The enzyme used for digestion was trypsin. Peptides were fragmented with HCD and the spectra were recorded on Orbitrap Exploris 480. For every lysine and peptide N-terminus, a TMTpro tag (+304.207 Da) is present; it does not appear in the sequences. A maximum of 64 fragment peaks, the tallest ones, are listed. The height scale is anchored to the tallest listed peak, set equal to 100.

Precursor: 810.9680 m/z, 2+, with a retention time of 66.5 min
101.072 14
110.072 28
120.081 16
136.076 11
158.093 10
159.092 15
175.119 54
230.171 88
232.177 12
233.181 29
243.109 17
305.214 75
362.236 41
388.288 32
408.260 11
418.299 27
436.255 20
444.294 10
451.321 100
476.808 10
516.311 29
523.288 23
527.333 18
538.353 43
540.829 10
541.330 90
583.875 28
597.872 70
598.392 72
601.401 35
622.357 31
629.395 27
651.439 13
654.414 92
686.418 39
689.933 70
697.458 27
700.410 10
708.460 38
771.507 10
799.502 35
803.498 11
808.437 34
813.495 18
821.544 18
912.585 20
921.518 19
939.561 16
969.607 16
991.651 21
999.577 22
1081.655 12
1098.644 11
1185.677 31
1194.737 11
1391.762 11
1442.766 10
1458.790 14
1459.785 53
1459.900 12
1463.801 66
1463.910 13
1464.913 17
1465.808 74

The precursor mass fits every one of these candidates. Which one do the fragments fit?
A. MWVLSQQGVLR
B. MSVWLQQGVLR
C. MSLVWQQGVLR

B fits best. Matches among the b and y ions: 7 for A, 12 for B and 8 for C.

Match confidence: 99%
Fragment matches: {"305.214": "whole tag", "175.119": "y1", "808.437": "b4", "622.357": "b3", "1185.677": "y10", "523.288": "b2", "999.577": "y8", "436.255": "b1", "921.518": "b5", "813.495": "y7", "159.092": "immonium W", "101.072": "immonium Q", "408.260": "a1", "1098.644": "y9", "158.093": "y1-NH3", "444.294": "y4", "700.410": "y6"}
Likely also present: GPGIGLLGISK (2+), giving y1 451.321, b3 516.311, y2 538.353, b4 629.395, y3 651.439, b5 686.418, y4 708.460, b6 799.502, y5 821.544, b7 912.585, b8 969.607, y7 991.651